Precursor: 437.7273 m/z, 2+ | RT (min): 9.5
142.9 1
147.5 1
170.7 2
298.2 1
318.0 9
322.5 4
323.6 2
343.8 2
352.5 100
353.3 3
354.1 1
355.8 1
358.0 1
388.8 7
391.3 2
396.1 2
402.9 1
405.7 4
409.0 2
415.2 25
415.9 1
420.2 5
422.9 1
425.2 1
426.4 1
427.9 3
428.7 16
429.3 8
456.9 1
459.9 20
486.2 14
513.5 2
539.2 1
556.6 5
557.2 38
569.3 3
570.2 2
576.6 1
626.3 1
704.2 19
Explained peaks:
318.0	b(3) or y(3)
352.5	y(7)^2+
415.2	y(4)
428.7	precursor-H2O^2+
459.9	b(5)
486.2	y(5)
557.2	y(6)
704.2	y(7)
Peptide: GLM(ox)AAPNGK (confidence 0.99)
Modified residues: oxidation on M3
Molecular formula: C36H63N11O12S
Calculated monoisotopic mass: 873.4378 Da
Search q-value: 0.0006
Protein match: DNA-directed RNA polymerase subunit beta' (rpoC, A0A2T5IJC0)

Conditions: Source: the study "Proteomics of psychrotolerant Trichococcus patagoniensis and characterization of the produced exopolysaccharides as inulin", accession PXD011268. The origin of the sample is Trichococcus patagoniensis. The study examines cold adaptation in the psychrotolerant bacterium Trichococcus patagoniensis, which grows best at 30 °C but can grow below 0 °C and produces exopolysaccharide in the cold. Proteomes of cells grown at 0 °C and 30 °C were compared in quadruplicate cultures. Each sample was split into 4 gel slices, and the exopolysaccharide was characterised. Recorded for this sample: strain: DSM 18806T; material: cells; treatment: growth at 30 °C; extract: French press lysate, in-gel tryptic digest; fraction: gel slice d. The digesting enzyme was trypsin. Instrument: LTQ Orbitrap, CID. Low-resolution MS/MS; allow 0.5 m/z on fragment masses.